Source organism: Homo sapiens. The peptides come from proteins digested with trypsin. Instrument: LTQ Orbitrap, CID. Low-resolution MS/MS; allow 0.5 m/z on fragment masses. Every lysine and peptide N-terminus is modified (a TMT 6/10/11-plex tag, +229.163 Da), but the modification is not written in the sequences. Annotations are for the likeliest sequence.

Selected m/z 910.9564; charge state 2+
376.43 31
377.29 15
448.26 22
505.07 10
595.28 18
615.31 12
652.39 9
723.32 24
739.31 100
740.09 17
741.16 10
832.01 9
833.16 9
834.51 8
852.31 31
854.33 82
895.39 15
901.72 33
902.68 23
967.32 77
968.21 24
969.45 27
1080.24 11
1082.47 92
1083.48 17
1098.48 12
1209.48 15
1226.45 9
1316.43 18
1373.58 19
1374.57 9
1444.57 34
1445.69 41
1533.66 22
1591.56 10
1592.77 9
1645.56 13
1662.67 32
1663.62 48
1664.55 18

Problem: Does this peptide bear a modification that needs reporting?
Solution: No modification to report.

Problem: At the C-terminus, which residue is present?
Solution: The residue is lysine (K).

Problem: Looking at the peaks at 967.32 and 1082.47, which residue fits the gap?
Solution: Between the peaks lies a gap of 115.15, matching aspartate (D), for which the residue mass is 115.03.

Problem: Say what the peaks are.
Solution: 652.39 (y3 +FEK); 739.31 (y4 +S); 854.33 (y5 +D); 969.45 (y6 +D); 1098.48 (y7 +E); 1226.45 (y8 +Q); 1373.58 (y9 +F); 1444.57 (y10 +A); 448.26 (b2 +FA); 595.28 (b3 +F); 723.32 (b4 +Q); 852.31 (b5 +E); 967.32 (b6 +D); 1082.47 (b7 +D); 1316.43 (b9 +SF); 1445.69 (b10 +E); 1209.48 (y8-NH3); 834.51 (b5-H2O); 901.72 (precursor-H2O^2); 968.21 (b6 iso1); 1083.48 (b7 iso1); 1374.57 (y9 iso1)

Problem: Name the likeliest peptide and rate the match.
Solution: FAFQEDDSFEK 0.99